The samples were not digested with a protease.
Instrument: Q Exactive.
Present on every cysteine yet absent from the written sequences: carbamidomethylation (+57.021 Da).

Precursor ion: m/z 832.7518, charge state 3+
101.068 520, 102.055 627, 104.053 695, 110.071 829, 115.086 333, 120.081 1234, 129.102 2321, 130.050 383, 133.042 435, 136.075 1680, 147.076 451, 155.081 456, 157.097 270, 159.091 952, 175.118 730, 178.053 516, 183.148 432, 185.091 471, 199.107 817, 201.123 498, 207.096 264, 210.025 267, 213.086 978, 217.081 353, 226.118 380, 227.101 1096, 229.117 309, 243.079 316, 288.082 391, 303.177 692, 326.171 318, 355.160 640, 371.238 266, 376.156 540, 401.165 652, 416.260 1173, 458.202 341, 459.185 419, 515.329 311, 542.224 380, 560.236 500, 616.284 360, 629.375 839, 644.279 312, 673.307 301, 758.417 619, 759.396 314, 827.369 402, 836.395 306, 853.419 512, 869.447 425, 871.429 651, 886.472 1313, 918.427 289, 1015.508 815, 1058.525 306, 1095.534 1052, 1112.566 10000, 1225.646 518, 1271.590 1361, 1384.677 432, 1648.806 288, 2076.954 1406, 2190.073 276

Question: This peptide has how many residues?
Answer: 22 residues long.

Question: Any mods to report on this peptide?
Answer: Yes, list acetylation on the N-terminus.

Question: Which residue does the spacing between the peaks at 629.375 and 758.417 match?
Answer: Gap: 129.042 | Match: glutamate (E) | Residue mass: 129.043

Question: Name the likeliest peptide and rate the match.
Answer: (ac)-SMNKGPTLLDGDLPEQENVLQR (prob. 0.99)

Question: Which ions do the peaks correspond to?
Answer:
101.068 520 ?, 102.055 627 a1, 104.053 695 Imm-M, 110.071 829 ?, 115.086 333 ?, 120.081 1234 ?, 129.102 2321 ?, 130.050 383 b1, 133.042 435 ?, 136.075 1680 ?, 147.076 451 ?, 155.081 456 internal GP, 157.097 270 ?, 159.091 952 ?, 175.118 730 y1, 178.053 516 ?, 183.148 432 ?, 185.091 471 ?, 199.107 817 internal PT, 201.123 498 internal LD-CO, 207.096 264 ?, 210.025 267 ?, 213.086 978 ?, 217.081 353 ?, 226.118 380 ?, 227.101 1096 internal PE, 229.117 309 internal LD, 243.079 316 b2-H2O, 288.082 391 internal DGD, 303.177 692 y2, 326.171 318 internal DLP, 355.160 640 internal PEQ, 371.238 266 ?, 376.156 540 ?, 401.165 652 internal LDGD, 416.260 1173 y3, 458.202 341 ?, 459.185 419 ?, 515.329 311 y4, 542.224 380 ?, 560.236 500 ?, 616.284 360 ?, 629.375 839 y5, 644.279 312 ?, 673.307 301 ?, 758.417 619 y6, 759.396 314 ?, 827.369 402 ?, 836.395 306 ?, 853.419 512 b8-H2O, 869.447 425 y7-NH3, 871.429 651 b8, 886.472 1313 y7, 918.427 289 ?, 1015.508 815 y8, 1058.525 306 ?, 1095.534 1052 y9-NH3, 1112.566 10000 y9, 1225.646 518 y10, 1271.590 1361 b12, 1384.677 432 b13, 1648.806 288 ?, 2076.954 1406 ?, 2190.073 276 ?

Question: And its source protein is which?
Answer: Perilipin-1 (Plin1, Q8CGN5), residues 2 to 23.